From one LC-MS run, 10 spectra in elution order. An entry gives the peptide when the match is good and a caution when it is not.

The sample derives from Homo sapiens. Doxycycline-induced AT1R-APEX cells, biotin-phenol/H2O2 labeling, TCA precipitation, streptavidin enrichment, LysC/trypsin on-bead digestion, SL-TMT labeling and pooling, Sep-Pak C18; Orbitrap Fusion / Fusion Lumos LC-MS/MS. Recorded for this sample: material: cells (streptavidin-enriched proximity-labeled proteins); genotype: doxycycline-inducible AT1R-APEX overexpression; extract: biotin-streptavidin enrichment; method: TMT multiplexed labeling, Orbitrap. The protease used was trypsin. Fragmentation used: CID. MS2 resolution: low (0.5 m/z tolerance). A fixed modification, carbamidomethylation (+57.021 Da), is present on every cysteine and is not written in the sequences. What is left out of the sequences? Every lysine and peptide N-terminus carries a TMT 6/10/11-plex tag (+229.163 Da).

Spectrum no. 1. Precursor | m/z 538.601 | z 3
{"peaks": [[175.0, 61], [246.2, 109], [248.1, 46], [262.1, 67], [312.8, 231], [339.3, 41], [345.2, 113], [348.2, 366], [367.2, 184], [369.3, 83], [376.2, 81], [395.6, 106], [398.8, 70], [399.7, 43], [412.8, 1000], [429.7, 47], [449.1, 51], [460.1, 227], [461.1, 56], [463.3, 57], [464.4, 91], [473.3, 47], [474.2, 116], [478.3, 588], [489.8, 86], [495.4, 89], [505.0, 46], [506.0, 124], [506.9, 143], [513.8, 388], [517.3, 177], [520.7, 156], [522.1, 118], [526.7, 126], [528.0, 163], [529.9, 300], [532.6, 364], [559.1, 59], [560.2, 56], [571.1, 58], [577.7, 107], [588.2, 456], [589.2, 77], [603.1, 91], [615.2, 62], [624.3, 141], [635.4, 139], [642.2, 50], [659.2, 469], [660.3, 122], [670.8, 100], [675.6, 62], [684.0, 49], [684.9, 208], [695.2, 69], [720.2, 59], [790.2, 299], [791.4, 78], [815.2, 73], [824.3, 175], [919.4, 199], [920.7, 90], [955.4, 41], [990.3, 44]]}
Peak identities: {"y1": 175.0, "b2²⁺": 248.1, "b3²⁺": 312.8, "y3": 345.2, "b4²⁺": 348.2, "b1": 367.2, "y7²⁺": 395.6, "b5²⁺": 412.8, "y4": 460.1, "y4 13C": 461.1, "b6²⁺": 478.3, "b7²⁺": 513.8, "precursor-H2O³⁺": 532.6, "y5-NH3": 571.1, "b8²⁺": 577.7, "y5": 588.2, "y5 13C": 589.2, "y11-H2O²⁺": 615.2, "b3 or y11²⁺": 624.3, "b9²⁺": 635.4, "y6": 659.2, "y6 13C": 660.3, "b10²⁺": 670.8, "b4": 695.2, "y7": 790.2, "y7 13C": 791.4, "b5": 824.3, "y8": 919.4, "b6": 955.4, "y9": 990.3}
Interpretation: HQEAEMAQN(+0.98)AVR
Match confidence: near certain, 98%

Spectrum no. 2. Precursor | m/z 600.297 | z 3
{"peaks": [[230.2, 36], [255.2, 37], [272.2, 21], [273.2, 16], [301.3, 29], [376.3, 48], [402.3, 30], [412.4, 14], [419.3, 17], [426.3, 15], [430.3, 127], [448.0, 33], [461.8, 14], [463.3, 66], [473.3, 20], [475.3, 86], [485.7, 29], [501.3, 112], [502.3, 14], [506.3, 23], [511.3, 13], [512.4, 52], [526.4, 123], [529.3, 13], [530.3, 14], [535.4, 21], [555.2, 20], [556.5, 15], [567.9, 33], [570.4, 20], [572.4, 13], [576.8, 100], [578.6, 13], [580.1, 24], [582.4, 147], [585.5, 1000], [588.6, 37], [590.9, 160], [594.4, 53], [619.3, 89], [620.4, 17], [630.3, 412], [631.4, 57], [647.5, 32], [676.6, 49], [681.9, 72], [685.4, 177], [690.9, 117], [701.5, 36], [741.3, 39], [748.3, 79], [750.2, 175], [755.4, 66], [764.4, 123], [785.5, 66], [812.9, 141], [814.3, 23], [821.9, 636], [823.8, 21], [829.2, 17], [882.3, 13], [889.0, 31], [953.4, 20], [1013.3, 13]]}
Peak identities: {"y2-NH3": 255.2, "y2": 272.2, "b1": 301.3, "b2": 430.3, "y8²⁺": 485.7, "b3": 501.3, "b3 13C": 502.3, "y4": 506.3, "b8²⁺": 526.4, "y10²⁺": 585.5, "b9²⁺": 590.9, "y5": 619.3, "y5 13C": 620.4, "b4": 630.3, "b4 13C": 631.4, "b11-H2O²⁺": 681.9, "y12²⁺": 685.4, "b11²⁺": 690.9, "y6": 748.3, "y13²⁺": 750.2, "b12-H2O²⁺": 755.4, "b12²⁺": 764.4, "b13²⁺": 812.9, "y8-NH3": 953.4}
Interpretation: AEAEAQAEELSFPR + a sodium ion in place of a proton (+21.982 Da) (site open)
Match confidence: very likely, 90%

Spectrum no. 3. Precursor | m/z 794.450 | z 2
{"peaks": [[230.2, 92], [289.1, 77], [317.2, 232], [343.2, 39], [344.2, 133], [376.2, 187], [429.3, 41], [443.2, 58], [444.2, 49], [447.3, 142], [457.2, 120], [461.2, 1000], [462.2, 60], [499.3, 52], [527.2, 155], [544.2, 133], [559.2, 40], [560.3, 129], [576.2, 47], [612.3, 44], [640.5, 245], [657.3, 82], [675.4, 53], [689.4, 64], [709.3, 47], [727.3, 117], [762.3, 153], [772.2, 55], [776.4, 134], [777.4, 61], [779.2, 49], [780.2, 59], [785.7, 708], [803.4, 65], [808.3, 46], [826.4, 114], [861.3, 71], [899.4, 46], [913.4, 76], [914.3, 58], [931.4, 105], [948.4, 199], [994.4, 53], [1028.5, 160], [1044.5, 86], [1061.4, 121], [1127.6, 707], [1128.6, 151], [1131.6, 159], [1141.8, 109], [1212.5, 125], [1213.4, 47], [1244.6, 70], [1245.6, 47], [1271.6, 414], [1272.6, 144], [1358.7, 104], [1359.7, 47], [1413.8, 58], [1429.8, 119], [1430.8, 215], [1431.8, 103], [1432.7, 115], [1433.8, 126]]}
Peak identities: {"a1": 289.1, "b1": 317.2, "y4-H2O": 443.2, "y4": 461.2, "y4 13C": 462.2, "a3": 499.3, "b3": 527.2, "y5-NH3": 559.2, "y5": 576.2, "a4": 612.3, "b4": 640.5, "y6-H2O": 657.3, "y6": 675.4, "b5-H2O": 709.3, "b5": 727.3, "y7": 762.3, "precursor-H2O²⁺": 785.7, "b6": 826.4, "y8": 861.3, "b7": 913.4, "y9-NH3": 931.4, "y9": 948.4, "b8-H2O": 994.4, "y10-NH3": 1044.5, "y10": 1061.4, "b9": 1127.6, "b9 13C": 1128.6, "y12": 1271.6, "y12 13C": 1272.6, "b12": 1413.8}
Interpretation: SPLLSVSVDGTQR
Match confidence: near certain, 99%

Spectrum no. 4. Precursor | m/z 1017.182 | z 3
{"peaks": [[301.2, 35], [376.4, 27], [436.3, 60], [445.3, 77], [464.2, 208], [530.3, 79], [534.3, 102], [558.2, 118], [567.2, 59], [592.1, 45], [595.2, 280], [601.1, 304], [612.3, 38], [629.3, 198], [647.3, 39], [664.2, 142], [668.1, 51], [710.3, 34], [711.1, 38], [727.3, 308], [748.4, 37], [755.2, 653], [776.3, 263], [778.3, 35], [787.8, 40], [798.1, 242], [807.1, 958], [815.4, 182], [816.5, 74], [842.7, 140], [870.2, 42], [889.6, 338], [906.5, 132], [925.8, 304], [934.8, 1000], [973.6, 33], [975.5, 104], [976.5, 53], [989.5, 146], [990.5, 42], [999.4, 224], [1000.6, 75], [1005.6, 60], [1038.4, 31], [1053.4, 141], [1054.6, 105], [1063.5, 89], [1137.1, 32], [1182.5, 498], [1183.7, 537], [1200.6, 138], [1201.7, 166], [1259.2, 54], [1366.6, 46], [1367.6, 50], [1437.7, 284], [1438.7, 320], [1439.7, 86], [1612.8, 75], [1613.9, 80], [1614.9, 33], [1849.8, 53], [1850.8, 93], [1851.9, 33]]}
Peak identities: {"y1": 376.4, "y3": 534.3, "y10²⁺": 601.1, "y4-H2O": 629.3, "y4": 647.3, "b6": 778.3, "y16-H2O²⁺": 798.1, "y16²⁺": 807.1, "y6": 815.4, "y6 13C": 816.5, "y17²⁺": 842.7, "b19²⁺": 925.8, "y19²⁺": 934.8, "y7": 975.5, "y7 13C": 976.5, "y20²⁺": 999.4, "b22²⁺": 1038.4, "b9": 1053.4, "b9 13C": 1054.6, "y22²⁺": 1063.5, "b10": 1182.5, "y10": 1200.6, "b12": 1366.6, "y28²⁺": 1367.6, "b13": 1437.7, "b13 13C": 1438.7, "y16": 1612.8, "y16 13C": 1613.9, "b19": 1849.8, "y19-NH3": 1850.8, "y19-NH3 13C": 1851.9}
Interpretation: SISSSSFGAEPSAPGGGGSPGACPALGTK
Match confidence: very likely, 90%

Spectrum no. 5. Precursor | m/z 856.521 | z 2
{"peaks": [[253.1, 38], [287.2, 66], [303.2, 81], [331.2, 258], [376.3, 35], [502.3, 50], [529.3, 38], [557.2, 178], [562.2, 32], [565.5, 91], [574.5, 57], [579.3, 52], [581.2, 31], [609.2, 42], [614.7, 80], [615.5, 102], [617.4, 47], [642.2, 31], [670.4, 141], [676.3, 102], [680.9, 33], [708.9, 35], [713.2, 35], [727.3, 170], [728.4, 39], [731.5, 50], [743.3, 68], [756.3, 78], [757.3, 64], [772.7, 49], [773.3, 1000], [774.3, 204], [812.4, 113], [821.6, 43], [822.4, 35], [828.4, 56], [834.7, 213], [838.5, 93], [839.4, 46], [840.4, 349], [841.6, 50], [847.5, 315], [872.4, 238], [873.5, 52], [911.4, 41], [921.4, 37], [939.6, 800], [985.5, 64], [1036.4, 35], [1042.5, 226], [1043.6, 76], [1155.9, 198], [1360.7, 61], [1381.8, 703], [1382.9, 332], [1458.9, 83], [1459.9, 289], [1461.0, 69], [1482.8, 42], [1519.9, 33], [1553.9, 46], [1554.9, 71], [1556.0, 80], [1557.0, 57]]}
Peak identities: {"a1": 303.2, "b1": 331.2, "a3": 529.3, "b3": 557.2, "y5-NH3": 562.2, "y5": 579.3, "a4": 642.2, "b4": 670.4, "y6": 676.3, "b5": 727.3, "b5 13C": 728.4, "y7-NH3": 756.3, "y7": 773.3, "y7 13C": 774.3, "a6": 812.4, "b6": 840.4, "precursor-H2O²⁺": 847.5, "y8": 872.4, "y8 13C": 873.5, "a7": 911.4, "b7-H2O": 921.4, "b7": 939.6, "y9": 985.5, "b8": 1036.4, "y10": 1042.5, "y10 13C": 1043.6, "y11": 1155.9, "y13": 1381.8, "y13 13C": 1382.9, "b13-H2O": 1519.9}
Interpretation: TPELGIVPPPPIPR
Match confidence: near certain, 99%

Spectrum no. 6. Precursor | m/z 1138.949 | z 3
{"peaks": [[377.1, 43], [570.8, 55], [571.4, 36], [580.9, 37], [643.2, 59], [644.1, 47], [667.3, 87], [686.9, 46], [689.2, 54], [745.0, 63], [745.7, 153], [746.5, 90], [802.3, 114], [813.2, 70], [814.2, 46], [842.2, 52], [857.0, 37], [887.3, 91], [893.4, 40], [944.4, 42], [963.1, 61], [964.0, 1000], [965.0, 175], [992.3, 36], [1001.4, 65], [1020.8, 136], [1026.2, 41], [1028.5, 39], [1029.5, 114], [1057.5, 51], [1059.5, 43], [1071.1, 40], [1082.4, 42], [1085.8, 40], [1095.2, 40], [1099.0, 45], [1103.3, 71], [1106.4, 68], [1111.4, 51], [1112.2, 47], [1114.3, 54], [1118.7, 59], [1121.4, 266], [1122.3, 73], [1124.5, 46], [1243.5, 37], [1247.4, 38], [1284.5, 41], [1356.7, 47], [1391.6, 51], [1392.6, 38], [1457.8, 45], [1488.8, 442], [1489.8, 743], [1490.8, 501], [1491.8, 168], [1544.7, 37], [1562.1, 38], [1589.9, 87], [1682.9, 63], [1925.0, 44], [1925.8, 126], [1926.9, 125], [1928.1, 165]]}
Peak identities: {"y11²⁺": 571.4, "y6": 643.2, "b12²⁺": 667.3, "y15²⁺": 745.7, "y16²⁺": 802.3, "y8": 813.2, "y8 13C": 814.2, "b16²⁺": 842.2, "b8": 944.4, "b18²⁺": 963.1, "y19²⁺": 964.0, "b9-NH3": 1028.5, "b14": 1488.8, "y15": 1489.8, "y15 13C": 1490.8, "b16": 1682.9, "b18": 1925.0, "y19": 1925.8, "y19 13C": 1926.9}
Interpretation: GQGQVSASTISSGVPPELPGPPTNLGISNIGPR via the M+1 peak
Match confidence: toss-up, 40%
Lower-ranked matches: GQGQVSASTISSGVPPELPGPPTN(+0.98)LGISNIGPR (long shot, 30%); GQGQVSASTISSGVPPELPGPPTNLGISN(+0.98)IGPR (long shot, 20%)
The extra dalton could be deamidation or an isotope peak.

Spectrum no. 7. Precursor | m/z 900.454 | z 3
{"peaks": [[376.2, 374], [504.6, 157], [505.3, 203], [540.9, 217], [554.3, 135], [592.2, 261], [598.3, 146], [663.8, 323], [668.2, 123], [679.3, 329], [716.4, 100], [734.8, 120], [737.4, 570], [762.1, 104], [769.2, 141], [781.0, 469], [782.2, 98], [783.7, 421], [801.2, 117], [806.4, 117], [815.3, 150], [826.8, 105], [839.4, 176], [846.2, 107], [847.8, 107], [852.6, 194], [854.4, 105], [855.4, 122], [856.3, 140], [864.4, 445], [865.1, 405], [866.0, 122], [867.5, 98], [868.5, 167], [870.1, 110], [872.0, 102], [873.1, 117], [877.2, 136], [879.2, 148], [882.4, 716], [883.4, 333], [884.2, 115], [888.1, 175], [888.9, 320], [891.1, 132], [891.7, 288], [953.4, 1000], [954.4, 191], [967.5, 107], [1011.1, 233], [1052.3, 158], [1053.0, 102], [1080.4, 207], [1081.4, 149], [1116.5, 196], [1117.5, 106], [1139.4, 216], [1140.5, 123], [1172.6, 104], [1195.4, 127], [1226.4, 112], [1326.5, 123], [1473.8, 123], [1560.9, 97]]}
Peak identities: {"y1": 376.2, "y2": 505.3, "b3": 554.3, "y3": 592.2, "b10²⁺": 663.8, "b4": 668.2, "y4": 679.3, "b11²⁺": 737.4, "b12²⁺": 781.0, "y5": 839.4, "b6": 852.6, "b14-H2O²⁺": 865.1, "y6": 953.4, "y6 13C": 954.4, "b7": 967.5, "b16²⁺": 1011.1, "y7": 1052.3, "b8": 1080.4, "b8 13C": 1081.4, "y8": 1139.4, "y8 13C": 1140.5, "y9": 1226.4, "b10": 1326.5, "b11": 1473.8, "b12": 1560.9}
Interpretation: NPLNLADLDMFSSVNCSSEK
Match confidence: near certain, 99%

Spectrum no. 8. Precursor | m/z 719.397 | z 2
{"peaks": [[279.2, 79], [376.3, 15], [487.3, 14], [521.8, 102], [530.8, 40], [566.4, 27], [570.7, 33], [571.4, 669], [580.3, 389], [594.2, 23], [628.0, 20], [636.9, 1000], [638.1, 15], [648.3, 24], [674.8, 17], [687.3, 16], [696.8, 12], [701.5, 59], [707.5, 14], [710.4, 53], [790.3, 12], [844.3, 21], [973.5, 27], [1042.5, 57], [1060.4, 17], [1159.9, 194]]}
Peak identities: {"y2": 279.2, "y5": 594.2, "b4": 648.3, "precursor-H2O²⁺": 710.4, "b6": 844.3, "b7": 973.5, "b8-H2O": 1042.5, "b8": 1060.4}
Interpretation: MLSSPVESVLF
Match confidence: very likely, 90%

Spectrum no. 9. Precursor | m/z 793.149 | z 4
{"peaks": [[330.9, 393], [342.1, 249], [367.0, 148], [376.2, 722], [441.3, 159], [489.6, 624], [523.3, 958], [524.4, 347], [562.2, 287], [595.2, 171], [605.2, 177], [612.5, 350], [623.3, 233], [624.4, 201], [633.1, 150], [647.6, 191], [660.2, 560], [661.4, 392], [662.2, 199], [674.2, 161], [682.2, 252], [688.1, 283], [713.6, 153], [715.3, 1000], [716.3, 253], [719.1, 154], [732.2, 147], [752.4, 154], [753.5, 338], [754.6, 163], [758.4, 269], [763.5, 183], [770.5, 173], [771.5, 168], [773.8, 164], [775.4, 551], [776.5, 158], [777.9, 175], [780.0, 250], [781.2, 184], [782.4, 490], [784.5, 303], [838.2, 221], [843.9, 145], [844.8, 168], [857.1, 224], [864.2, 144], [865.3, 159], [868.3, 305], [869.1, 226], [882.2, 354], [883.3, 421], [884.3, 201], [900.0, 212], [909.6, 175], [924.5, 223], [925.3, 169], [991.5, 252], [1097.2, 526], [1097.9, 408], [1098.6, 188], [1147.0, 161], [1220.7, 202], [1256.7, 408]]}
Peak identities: none made
Interpretation: unassigned

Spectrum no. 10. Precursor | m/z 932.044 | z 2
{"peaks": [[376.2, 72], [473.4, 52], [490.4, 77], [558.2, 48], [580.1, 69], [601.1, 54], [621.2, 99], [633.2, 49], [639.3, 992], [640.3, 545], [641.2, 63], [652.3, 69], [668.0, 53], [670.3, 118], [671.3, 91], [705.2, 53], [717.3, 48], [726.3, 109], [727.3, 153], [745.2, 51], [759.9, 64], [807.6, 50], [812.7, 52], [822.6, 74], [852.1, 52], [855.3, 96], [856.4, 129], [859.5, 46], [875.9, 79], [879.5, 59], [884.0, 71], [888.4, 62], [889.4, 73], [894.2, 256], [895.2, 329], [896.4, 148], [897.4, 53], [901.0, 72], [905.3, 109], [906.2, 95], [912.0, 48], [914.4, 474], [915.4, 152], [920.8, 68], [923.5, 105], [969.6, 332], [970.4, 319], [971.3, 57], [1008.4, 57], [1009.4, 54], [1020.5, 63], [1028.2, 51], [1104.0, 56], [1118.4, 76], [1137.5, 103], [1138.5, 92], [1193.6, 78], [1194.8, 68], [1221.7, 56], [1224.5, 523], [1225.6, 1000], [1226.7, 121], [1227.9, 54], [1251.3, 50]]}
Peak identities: none made
Interpretation: unassigned